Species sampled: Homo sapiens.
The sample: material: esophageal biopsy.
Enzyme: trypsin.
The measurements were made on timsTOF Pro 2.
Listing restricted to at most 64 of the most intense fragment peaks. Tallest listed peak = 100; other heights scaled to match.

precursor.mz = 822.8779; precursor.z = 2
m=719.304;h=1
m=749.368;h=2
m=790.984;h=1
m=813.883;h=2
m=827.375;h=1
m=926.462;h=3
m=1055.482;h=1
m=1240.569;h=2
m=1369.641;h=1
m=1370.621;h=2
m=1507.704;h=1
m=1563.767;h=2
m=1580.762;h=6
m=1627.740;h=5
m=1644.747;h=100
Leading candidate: M(+15.99)KENAEVGTTSNGYK
Confidence: good
Modifications: oxidation on M1
Mass error: -2.9 ppm
Share of listed intensity explained: 87%
Observed mass: 1643.741 Da
Peak labels:
  719.304 b_6
  749.368 y_14++
  813.883 parent-H2O++
  827.375 y_8
  926.462 y_9
  1055.482 y_10
  1240.569 y_12
  1369.641 y_13
  1644.747 parent